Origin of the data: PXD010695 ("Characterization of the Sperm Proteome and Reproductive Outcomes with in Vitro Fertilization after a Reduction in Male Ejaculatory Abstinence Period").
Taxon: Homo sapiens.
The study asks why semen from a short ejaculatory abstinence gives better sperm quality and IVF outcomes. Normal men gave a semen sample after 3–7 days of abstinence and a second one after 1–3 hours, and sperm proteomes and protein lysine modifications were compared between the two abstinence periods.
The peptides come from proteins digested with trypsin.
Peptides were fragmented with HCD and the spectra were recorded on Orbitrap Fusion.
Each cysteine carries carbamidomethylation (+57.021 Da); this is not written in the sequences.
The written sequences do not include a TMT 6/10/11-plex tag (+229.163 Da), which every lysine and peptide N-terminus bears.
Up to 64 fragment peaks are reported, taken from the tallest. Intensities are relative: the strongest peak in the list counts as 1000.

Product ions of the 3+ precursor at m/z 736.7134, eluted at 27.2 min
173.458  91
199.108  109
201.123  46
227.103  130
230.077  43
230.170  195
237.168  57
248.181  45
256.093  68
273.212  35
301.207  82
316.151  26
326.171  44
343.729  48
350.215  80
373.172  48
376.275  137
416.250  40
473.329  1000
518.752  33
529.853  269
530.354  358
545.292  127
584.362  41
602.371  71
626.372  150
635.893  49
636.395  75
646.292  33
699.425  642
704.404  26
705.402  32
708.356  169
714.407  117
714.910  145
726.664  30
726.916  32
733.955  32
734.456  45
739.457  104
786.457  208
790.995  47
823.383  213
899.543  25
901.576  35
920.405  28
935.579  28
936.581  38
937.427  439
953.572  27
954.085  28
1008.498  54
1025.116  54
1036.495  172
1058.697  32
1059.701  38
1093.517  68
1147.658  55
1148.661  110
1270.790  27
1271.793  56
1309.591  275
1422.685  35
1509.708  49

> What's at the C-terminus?
The residue is lysine (K).

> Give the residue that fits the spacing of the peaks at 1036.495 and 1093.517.
The distance between the peaks is 57.022, which fits the residue mass of glycine (G), 57.021.

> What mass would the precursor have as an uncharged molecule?
2207.118 Da, found by subtracting 1.00728 from the m/z and multiplying the difference by 3.

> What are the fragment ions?
199.11,int. PE-CO
201.12,int. LS
227.10,int. PE
230.08,int. N[Deamidated]N
230.17,intact tag
237.17,y2^2
316.15,int. DLS
350.22,y4^2
373.17,int. VGTD
376.28,y1
416.25,b1
473.33,y2
545.29,b2
584.36,y3-H2O
602.37,y3
699.43,y4
708.36,b3
786.46,y5
823.38,b4
899.54,y6
920.41,b5-NH3
937.43,b5
1008.50,a6
1036.50,b6
1093.52,b7
1309.59,b9
1422.69,b10
1509.71,b11

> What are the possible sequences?
WEYN[Deamidated]NVGTDLSPEPK [95%]

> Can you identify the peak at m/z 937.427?
m/z 937.427 corresponds to b5, i.e. the first 5 residues (WEYNN), charge 1+.

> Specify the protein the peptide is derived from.
Leucine-rich repeat-containing protein 37A (LRRC37A, A6NMS7), residues 1445 to 1459; number of other genes with the same peptide: 2.

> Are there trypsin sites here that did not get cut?
None were missed.